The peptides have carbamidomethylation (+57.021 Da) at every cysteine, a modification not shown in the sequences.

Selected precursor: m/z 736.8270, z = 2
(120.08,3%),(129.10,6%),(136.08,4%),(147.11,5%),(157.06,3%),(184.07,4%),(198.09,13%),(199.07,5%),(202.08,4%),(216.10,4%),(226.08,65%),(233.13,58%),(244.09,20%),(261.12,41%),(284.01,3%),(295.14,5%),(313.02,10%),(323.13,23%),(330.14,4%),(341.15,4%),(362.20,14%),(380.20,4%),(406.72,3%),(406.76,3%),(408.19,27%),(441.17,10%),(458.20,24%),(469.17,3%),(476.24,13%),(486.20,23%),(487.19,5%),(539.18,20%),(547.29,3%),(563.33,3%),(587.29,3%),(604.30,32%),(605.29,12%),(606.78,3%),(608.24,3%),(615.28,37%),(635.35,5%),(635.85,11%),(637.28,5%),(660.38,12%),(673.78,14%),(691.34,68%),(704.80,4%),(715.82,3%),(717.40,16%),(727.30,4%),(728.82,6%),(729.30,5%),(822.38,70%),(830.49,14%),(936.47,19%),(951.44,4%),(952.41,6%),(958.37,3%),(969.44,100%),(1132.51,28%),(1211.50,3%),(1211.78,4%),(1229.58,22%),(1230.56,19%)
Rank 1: [Acetyl]-SNPYFMSGANSQK
P(correct): 99%
Formula: C63H93N17O22S | Explained intensity: 69% | Protein match: Solute carrier family 15 member 1 (SLC15A1, P46059) | Protein positions: 694-706 | Observed mass: 1471.639 Da | Order not fixed by the main ion series: S1-N2, S11-Q12
What each peak is: immonium F (120.08) | y1-H2O (129.10) | immonium Y (136.08) | y1 (147.11) | internal NS-H2O (184.07) | internal NS (202.08) | a2 (216.10) | b2-H2O (226.08) | internal PY-CO (233.13) | b2 (244.09) | internal PY (261.12) | b3-H2O (323.13) | internal NSQ (330.14) | b3 (341.15) | y3 (362.20) | internal PYF (408.19) | y4 (476.24) | b4-H2O (486.20) | y5 (547.29) | y6 (604.30) | y11^2 (615.28) | y7 (691.34) | y8 (822.38) | y9-H2O (951.44) | y9-NH3 (952.41) | y9 (969.44) | y10 (1132.51)

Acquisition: The origin of the sample is Homo sapiens. Enzyme: trypsin. Peptide fragmentation: HCD.